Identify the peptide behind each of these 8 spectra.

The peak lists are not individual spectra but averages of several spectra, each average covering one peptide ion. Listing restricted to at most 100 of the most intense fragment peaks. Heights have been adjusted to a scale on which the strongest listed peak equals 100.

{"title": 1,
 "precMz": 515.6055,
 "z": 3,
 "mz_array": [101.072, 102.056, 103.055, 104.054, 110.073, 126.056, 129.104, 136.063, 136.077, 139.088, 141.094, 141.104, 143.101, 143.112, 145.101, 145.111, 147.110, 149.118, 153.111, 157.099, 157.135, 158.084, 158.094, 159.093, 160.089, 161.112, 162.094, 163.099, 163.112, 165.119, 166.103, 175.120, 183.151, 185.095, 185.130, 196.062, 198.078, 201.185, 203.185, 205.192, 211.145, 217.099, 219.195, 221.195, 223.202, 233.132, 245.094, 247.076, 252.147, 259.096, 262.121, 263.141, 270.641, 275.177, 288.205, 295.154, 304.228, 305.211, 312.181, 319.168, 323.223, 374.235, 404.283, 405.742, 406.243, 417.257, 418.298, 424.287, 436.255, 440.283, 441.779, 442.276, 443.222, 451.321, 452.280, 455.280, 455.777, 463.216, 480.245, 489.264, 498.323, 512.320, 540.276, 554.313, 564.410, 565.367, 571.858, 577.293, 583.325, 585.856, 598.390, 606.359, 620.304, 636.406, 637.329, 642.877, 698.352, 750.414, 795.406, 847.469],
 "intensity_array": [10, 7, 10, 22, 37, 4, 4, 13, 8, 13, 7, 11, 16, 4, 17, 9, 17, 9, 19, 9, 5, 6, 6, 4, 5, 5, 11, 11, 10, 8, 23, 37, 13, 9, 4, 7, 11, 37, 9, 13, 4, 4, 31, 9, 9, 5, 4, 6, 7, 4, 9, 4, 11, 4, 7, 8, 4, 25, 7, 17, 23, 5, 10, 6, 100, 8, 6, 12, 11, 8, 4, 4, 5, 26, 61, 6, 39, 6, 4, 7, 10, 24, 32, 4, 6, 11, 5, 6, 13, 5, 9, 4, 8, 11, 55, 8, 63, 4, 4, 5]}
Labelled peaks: 104.054 Imm-M, 110.073 Imm-H, 158.094 y1-NH3, 175.120 y1, 270.641 y4++, 295.154 y2-NH3, 305.211 tag ion, 312.181 y2, 319.168 y5++, 424.287 a1, 443.222 y3, 452.280 b1, 463.216 internal PPMH, 540.276 y4, 583.325 b2, 620.304 y5-NH3, 637.329 y5, 698.352 b3, 750.414 y6, 795.406 b4, 847.469 y7
Interpretation: (itraq8)-FMDPLPPMHR 0.99
Calculated mass: 1543.7946 Da
Stretches of unproven order: none

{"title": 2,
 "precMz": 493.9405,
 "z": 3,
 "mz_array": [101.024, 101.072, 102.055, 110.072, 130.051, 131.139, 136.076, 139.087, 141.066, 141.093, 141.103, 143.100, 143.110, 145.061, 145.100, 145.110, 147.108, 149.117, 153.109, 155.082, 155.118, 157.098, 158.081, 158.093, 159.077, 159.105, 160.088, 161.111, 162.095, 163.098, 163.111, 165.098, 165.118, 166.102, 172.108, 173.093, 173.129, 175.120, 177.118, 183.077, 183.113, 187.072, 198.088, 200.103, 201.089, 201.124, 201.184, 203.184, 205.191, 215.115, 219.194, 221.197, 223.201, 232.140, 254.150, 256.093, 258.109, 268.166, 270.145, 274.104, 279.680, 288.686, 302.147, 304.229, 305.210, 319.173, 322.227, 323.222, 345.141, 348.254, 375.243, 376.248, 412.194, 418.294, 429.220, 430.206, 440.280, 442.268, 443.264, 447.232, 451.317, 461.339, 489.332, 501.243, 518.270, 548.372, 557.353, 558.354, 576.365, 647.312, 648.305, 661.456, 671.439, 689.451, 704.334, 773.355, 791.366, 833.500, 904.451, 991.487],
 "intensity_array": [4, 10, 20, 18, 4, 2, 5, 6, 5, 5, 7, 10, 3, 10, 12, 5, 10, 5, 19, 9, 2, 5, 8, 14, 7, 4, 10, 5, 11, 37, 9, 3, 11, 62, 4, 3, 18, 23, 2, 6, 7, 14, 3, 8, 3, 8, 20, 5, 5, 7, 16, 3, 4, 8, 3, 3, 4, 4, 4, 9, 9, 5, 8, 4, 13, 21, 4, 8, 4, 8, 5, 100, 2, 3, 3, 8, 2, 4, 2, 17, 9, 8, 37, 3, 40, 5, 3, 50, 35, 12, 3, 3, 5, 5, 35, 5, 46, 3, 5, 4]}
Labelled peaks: 101.072 Imm-Q, 102.055 Imm-E, 145.061 internal SG, 158.093 y1-NH3, 159.077 internal GE-CO, 160.088 y3++, 172.108 internal AQ-CO, 173.093 internal EA-CO, 173.129 internal IS-CO, 175.120 y1, 183.077 internal EA-H2O, 183.113 internal IS-H2O, 187.072 internal GE, 200.103 internal AQ, 201.089 internal EA, 201.124 internal IS, 215.115 y2-NH3, 232.140 y2, 256.093 internal SGE-H2O, 258.109 internal GEA, 274.104 internal SGE, 302.147 y3-NH3, 305.210 tag ion, 319.173 y3, 345.141 internal SGEA, 348.254 a1, 376.248 b1, 429.220 y4-H2O, 430.206 y4-NH3, 447.232 y4, 461.339 a2, 489.332 b2, 501.243 y5-NH3, 518.270 y5, 548.372 a3, 558.354 b3-H2O, 576.365 b3, 647.312 y6, 648.305 y6 isotope, 661.456 a4, 671.439 b4-H2O, 689.451 b4, 704.334 y7, 773.355 y8-H2O, 791.366 y8, 833.500 b6, 904.451 y9, 991.487 y10
Interpretation: (itraq8)-AISLSGEAQSGR 0.99
Calculated mass: 1478.7996 Da
Stretches of unproven order: none

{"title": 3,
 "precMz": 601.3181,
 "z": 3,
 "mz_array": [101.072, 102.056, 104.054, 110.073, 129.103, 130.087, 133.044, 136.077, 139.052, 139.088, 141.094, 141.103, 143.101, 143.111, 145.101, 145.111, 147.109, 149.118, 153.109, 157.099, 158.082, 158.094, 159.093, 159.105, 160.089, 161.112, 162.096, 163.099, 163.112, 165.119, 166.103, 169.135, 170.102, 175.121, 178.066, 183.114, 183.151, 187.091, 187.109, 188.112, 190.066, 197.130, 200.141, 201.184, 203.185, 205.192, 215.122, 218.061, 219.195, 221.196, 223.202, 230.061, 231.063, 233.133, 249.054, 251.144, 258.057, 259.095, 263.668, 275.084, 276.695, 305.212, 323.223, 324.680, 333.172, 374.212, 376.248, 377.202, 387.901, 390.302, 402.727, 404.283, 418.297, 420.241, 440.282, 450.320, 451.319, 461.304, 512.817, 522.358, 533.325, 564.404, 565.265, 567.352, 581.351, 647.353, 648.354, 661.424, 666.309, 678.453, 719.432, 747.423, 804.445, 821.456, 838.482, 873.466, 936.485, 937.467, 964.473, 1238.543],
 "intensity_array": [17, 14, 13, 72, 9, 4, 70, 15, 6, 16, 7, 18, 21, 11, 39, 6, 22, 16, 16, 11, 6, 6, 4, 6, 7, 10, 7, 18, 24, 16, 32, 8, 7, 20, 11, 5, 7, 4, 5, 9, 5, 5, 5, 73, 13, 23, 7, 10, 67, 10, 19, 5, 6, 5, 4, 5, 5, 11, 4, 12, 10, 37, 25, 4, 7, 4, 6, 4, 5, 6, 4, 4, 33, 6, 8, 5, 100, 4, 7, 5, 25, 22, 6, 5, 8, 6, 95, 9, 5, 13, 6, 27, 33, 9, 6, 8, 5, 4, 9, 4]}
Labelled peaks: 133.044 Imm-C(cam), 305.212 tag ion, 390.302 a1, 418.297 b1, 451.319 y1, 533.325 b2, 564.404 y2, 648.354 b3, 661.424 y3-NH3, 678.453 y3, 719.432 a4, 747.423 b4, 804.445 b5, 821.456 y4-NH3, 838.482 y4, 936.485 a6, 964.473 b6, 1238.543 b8
Interpretation: (itraq8)-IDDVGC(cam)C(cam)NLK(itraq8) 0.99
Calculated mass: 1800.9324 Da
Stretches of unproven order: none

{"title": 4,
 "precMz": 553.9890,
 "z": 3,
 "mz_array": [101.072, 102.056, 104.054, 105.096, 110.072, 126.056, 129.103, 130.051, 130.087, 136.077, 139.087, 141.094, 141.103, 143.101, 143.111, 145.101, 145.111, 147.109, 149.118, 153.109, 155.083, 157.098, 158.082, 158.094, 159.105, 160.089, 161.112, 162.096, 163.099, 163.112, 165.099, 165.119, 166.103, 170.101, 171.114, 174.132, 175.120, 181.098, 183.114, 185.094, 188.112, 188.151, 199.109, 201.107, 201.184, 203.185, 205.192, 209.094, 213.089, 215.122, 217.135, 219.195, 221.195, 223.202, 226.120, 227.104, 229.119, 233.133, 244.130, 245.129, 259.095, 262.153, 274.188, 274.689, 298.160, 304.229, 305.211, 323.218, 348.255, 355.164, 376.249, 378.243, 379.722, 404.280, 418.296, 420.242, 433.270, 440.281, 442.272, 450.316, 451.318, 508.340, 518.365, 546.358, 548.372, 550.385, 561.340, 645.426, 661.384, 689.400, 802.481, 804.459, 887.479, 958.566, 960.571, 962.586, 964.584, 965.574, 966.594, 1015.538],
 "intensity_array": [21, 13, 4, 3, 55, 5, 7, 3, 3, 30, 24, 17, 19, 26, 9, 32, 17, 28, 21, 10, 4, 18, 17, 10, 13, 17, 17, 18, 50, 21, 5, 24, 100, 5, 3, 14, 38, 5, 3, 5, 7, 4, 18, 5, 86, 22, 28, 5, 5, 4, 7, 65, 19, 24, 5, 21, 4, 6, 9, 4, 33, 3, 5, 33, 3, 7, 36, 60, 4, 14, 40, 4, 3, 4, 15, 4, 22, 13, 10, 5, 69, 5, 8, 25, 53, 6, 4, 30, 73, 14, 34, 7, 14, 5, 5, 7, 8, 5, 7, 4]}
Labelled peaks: 101.072 Imm-Q, 102.056 Imm-E, 274.689 y2++, 305.211 tag ion, 323.218 y3++, 348.255 a1, 355.164 internal PEQ, 376.249 b1, 433.270 b2, 451.318 y1, 518.365 a3, 546.358 b3, 548.372 y2, 645.426 y3, 661.384 b4, 887.479 b6, 1015.538 b7
Interpretation: (itraq8)-AGLDPEQPPK(itraq8) 0.99
Calculated mass: 1658.9453 Da
Stretches of unproven order: P5-E6

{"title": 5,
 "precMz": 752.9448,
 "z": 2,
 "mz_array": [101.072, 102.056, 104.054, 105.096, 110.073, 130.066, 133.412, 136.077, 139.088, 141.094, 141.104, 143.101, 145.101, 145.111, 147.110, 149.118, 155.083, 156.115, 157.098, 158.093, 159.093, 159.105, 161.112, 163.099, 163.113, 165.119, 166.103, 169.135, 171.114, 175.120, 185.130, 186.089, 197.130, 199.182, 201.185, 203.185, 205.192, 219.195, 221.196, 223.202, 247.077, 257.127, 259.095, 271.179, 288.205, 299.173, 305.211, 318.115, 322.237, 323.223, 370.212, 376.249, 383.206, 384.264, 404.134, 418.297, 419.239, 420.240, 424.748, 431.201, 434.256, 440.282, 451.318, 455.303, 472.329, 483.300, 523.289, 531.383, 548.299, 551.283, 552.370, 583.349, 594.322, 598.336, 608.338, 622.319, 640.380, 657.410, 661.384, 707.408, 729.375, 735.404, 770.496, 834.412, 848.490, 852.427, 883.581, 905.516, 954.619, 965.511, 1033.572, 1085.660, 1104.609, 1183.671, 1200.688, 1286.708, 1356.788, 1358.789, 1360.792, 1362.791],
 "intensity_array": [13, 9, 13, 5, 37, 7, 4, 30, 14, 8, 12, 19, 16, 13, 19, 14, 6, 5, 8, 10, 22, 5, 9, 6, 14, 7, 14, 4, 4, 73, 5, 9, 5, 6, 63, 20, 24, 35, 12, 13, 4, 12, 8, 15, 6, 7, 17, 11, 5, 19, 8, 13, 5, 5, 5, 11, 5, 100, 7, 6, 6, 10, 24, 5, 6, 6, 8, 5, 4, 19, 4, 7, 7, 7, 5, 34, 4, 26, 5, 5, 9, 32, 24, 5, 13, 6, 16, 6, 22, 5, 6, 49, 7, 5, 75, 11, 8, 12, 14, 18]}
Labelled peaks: 101.072 Imm-Q, 104.054 Imm-M, 158.093 y1-NH3, 171.114 internal IG, 175.120 y1, 185.130 internal AL, 186.089 internal GQ, 257.127 internal GQA, 271.179 y2-NH3, 288.205 y2, 299.173 internal IGQ, 305.211 tag ion, 370.212 internal IGQA, 384.264 y3-NH3, 420.240 b1, 455.303 y4-NH3, 472.329 y4, 523.289 a2, 551.283 b2, 594.322 a3, 622.319 b3, 640.380 y6-NH3, 657.410 y6, 707.408 a4, 735.404 b4, 770.496 y7, 848.490 b5, 883.581 y8, 905.516 b6, 954.619 y9, 1033.572 b7, 1085.660 y10, 1104.609 b8
Interpretation: (itraq8)-DMALIGQALIR 0.99
Calculated mass: 1503.8750 Da
Stretches of unproven order: none

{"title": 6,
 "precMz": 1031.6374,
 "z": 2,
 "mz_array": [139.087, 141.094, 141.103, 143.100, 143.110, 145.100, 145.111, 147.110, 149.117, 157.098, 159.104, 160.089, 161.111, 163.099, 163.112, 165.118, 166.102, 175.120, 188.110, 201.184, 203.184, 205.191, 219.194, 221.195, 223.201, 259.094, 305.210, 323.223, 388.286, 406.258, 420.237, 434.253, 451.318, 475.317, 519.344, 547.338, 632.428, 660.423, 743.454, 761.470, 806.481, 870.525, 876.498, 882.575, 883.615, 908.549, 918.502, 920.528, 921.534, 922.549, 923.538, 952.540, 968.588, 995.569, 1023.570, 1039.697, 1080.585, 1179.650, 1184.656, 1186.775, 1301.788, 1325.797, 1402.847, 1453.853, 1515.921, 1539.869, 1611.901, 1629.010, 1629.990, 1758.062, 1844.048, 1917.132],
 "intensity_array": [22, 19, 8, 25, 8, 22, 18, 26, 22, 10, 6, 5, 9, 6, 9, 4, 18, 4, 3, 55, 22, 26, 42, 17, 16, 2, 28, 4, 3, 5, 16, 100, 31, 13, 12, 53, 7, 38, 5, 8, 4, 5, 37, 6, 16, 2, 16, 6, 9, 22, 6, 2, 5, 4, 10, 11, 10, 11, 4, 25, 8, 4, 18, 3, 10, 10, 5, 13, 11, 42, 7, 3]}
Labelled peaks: 157.098 internal GV, 305.210 tag ion, 406.258 a1, 434.253 b1, 451.318 y1, 519.344 a2, 547.338 b2, 632.428 a3, 660.423 b3, 743.454 b4-H2O, 761.470 b4, 806.481 b9++, 876.498 b5, 883.615 y2, 995.569 a6, 1023.570 b6, 1039.697 y4, 1080.585 b7, 1179.650 b8, 1186.775 y5, 1301.788 y6, 1402.847 y7, 1515.921 y8, 1629.010 y9, 1629.990 y9 isotope
Interpretation: (itraq8)-ELITDFGVK(itraq8)K(itraq8) 0.99
Calculated mass: 2061.2602 Da
Stretches of unproven order: none

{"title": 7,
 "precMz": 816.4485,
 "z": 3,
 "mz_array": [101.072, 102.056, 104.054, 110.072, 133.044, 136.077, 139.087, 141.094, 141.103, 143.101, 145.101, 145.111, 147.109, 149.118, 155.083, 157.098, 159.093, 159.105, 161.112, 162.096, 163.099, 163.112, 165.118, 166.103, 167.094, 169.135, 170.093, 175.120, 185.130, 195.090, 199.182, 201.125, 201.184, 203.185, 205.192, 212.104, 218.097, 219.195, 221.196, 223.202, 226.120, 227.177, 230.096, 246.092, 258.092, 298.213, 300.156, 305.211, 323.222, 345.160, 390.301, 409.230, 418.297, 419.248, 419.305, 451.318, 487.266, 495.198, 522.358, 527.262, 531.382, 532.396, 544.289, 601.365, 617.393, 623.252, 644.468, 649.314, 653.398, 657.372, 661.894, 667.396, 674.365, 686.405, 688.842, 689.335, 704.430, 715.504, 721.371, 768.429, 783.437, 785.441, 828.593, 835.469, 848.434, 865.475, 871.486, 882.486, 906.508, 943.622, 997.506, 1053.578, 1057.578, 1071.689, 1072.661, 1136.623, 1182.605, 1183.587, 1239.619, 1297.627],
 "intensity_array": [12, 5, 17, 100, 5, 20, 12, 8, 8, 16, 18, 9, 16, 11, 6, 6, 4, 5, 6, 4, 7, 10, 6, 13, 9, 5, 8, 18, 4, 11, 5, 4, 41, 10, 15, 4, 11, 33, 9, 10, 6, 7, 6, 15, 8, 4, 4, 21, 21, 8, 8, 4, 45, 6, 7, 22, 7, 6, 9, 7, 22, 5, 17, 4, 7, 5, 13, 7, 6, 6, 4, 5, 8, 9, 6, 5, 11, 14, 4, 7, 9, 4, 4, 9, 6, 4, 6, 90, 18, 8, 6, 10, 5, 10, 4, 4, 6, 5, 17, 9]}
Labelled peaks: 101.072 Imm-Q, 110.072 Imm-H, 175.120 y1, 212.104 internal GPG, 226.120 internal PGA, 298.213 internal IIA, 300.156 internal AID, 305.211 tag ion, 390.301 a1, 418.297 b1, 419.305 b1 isotope, 487.266 y5, 527.262 y6-NH3, 531.382 b2, 544.289 y6, 644.468 b3, 657.372 y7, 661.894 b11++, 688.842 y15++, 689.335 y15++ isotope, 715.504 b4, 783.437 b13++, 785.441 y9, 828.593 b5, 882.486 y10, 943.622 b6, 997.506 y11, 1071.689 b8, 1182.605 y13, 1239.619 y14
Interpretation: (itraq8)-IIIAIDAGHGGQDPGAIGPGGTR 0.99
Calculated mass: 2446.3235 Da
Stretches of unproven order: A7-G8, G15-A16, P19-T22

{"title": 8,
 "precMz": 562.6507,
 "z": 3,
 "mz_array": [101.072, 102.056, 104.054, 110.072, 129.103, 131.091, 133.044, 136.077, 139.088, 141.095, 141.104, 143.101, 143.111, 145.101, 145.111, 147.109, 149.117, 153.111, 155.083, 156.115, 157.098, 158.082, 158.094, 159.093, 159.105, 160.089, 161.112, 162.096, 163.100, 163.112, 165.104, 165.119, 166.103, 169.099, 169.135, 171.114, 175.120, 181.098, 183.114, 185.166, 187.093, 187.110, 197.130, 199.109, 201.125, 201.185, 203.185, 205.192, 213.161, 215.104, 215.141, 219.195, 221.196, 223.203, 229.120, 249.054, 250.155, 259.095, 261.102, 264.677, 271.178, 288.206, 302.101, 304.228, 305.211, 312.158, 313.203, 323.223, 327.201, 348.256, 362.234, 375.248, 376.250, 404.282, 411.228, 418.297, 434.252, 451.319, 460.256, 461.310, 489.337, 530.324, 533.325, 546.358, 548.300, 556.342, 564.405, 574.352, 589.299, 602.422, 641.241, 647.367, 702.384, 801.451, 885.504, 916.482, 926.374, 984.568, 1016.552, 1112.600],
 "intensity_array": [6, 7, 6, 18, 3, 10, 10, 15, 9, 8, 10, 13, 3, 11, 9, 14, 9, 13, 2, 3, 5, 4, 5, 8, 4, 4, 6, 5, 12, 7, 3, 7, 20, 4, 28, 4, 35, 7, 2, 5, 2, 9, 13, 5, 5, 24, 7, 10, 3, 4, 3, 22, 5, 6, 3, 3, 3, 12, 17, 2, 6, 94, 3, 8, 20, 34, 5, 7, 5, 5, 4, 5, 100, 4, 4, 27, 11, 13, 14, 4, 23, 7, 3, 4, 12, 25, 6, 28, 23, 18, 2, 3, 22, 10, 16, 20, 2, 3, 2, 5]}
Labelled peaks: 102.056 Imm-E, 158.094 y1-NH3, 175.120 y1, 271.178 y2-NH3, 288.206 y2, 302.101 internal EGD, 305.211 tag ion, 312.158 internal PVD, 348.256 a1, 376.250 b1, 411.228 internal PVDV, 460.256 y4, 546.358 a3, 556.342 b3-H2O, 574.352 b3, 589.299 y5, 702.384 y6, 801.451 y7, 885.504 b6, 916.482 y8, 984.568 b7, 1112.600 y10
Interpretation: (itraq8)-APTPVDVIEGDIR 0.99
Calculated mass: 1684.9303 Da
Stretches of unproven order: P2-T3, P4-V5, G10-D11

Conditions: The sample under study is from Escherichia coli. Fragmentation technique: HCD.